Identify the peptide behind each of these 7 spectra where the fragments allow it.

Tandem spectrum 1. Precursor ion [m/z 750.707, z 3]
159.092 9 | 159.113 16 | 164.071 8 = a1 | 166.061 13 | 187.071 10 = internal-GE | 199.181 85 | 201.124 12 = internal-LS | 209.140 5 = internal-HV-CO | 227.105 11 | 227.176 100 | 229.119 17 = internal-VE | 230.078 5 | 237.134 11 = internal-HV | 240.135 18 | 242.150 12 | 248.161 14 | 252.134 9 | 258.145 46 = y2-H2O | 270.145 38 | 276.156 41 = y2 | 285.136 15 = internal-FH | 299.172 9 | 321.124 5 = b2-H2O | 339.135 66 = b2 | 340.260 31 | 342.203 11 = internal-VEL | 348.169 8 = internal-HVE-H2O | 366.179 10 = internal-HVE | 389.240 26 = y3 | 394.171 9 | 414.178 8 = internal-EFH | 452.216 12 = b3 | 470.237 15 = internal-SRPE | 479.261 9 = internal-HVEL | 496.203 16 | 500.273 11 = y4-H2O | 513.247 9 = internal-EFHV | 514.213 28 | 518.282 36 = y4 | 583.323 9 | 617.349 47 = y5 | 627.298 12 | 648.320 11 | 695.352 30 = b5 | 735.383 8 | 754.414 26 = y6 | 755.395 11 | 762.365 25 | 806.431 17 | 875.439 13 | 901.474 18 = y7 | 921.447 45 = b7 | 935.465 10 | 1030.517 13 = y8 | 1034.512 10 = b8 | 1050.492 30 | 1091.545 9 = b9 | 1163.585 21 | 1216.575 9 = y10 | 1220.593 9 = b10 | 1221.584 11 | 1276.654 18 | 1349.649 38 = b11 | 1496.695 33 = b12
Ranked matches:
1. (fo)-YFLSRPEIGEEFHVELEK (strong, 85%)
Chemical formula: C104H152N24O32
Monoisotopic mass: 2249.1004 Da
Protein match: Pyruvate carboxylase (SMACR_05967, A0A8S8ZUM7)
Location: 1006-1023

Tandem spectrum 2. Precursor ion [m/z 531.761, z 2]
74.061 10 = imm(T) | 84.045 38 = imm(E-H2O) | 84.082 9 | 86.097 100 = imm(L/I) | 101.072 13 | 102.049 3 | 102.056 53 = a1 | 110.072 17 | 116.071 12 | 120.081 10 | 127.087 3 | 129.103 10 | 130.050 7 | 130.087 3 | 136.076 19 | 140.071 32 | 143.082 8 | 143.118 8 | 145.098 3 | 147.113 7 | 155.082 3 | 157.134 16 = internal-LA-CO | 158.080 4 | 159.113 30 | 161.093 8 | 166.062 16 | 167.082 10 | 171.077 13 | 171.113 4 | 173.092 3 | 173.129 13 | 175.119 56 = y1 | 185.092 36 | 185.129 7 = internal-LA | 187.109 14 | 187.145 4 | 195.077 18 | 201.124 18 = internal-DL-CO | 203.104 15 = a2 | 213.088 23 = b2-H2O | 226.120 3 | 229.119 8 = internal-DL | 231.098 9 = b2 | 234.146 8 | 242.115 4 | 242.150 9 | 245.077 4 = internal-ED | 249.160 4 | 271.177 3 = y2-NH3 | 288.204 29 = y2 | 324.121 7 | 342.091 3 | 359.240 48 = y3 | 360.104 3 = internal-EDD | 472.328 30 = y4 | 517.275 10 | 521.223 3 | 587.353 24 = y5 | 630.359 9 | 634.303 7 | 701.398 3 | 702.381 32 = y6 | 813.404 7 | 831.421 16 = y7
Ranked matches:
1. ETEDDLALR as its M+1 isotope (very strong, 99%)
Chemical formula: C43H72N12O19
Monoisotopic mass: 1060.5037 Da
Protein match: Importin N-terminal domain-containing protein (SMACR_03371, A0A8S8ZXC8)
Location: 533-541

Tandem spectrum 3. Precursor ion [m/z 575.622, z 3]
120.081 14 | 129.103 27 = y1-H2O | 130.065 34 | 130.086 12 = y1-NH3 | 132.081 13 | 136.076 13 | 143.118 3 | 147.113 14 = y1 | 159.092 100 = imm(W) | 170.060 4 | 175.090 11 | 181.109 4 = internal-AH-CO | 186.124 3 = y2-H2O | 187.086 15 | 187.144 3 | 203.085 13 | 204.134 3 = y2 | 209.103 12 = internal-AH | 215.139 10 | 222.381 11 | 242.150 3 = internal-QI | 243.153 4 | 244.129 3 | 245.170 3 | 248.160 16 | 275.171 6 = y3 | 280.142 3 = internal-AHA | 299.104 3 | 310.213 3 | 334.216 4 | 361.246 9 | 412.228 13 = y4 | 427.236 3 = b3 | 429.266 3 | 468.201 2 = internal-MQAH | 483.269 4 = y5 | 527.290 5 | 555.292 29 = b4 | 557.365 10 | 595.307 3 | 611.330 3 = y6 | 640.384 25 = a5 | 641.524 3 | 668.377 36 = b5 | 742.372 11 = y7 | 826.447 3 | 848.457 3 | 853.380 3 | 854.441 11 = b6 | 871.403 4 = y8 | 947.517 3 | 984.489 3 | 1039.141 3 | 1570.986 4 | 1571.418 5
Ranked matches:
1. (fo)-LREQIWEMQAHAGK (strong, 85%)
Chemical formula: C75H117N23O22S
Monoisotopic mass: 1723.8464 Da
Protein match: Uncharacterized protein (SMACR_05559, A0A8S8ZTV1)
Location: 157-170

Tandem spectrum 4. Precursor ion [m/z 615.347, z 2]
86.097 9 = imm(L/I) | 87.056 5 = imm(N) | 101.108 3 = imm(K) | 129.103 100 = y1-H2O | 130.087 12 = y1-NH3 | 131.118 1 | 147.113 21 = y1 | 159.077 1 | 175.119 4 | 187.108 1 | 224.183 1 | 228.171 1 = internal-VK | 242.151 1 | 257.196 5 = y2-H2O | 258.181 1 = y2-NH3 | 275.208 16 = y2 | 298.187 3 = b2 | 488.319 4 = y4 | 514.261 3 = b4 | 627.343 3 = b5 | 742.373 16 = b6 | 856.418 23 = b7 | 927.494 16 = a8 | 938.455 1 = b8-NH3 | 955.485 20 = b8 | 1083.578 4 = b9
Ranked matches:
1. (fo)-LRSEIDNVKK (moderate, 80%)

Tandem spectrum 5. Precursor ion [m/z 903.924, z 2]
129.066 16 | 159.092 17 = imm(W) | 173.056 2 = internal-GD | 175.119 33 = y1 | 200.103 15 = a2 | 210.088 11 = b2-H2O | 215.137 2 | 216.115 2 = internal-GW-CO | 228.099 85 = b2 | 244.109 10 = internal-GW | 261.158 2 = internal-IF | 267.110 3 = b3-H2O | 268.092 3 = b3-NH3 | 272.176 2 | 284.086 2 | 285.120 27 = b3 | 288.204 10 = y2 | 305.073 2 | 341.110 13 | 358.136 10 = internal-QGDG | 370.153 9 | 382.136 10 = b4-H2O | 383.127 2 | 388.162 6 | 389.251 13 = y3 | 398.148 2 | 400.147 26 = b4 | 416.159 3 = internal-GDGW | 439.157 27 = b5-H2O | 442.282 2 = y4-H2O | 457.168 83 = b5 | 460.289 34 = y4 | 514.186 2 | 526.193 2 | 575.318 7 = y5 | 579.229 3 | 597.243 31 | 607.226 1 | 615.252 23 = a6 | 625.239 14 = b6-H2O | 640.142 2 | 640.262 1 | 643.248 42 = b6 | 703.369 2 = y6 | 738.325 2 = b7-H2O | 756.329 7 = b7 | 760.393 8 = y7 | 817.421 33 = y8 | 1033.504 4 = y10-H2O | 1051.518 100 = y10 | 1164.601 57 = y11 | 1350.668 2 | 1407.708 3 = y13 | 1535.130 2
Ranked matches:
1. (fo)-AQGDGWIFSGGQDATIR (strong, 85%)
Chemical formula: C78H115N23O27
Monoisotopic mass: 1805.8333 Da
Protein match: PRO11 (pro11, A0A8S8ZGG8)
Location: 509-525

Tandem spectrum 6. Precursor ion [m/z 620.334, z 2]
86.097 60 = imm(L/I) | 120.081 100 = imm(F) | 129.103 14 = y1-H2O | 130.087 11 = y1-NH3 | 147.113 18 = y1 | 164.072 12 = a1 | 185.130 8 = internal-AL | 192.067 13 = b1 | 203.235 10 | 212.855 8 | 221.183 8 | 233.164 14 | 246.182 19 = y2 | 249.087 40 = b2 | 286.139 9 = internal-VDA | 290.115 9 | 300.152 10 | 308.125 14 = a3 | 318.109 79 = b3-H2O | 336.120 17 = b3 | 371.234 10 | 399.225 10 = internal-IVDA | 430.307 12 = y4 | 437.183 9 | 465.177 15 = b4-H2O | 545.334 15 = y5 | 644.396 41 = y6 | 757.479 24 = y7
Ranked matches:
1. (fo)-YGSFIVDALVK (strong, 90%)
Chemical formula: C59H90N12O17
Monoisotopic mass: 1238.6547 Da
Protein match: Biotin carboxylase (SMACR_09567, A0A8S8ZG96)
Location: 1993-2003

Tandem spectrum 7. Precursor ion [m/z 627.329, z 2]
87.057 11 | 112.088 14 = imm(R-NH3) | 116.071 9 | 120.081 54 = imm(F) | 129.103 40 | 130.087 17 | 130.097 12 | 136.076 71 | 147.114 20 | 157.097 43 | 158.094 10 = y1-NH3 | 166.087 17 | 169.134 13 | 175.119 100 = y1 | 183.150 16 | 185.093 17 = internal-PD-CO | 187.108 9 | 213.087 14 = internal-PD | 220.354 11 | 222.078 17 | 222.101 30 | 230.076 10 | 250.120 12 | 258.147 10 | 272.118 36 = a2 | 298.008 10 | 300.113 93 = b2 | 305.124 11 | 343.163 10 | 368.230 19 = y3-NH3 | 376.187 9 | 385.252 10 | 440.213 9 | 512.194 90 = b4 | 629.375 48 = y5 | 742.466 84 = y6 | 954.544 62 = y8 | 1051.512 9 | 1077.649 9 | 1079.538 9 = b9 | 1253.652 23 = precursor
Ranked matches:
1. C(pyrocam)RPDLPFPLR (moderate, 75%)

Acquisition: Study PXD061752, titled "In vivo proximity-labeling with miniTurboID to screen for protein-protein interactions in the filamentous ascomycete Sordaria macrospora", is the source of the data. The sample originates from Sordaria macrospora. The digest was prepared with trypsin. Data were collected on Q Exactive HF. Multiply charged fragments may be listed at their singly charged m/z, since the data were charge-deconvoluted.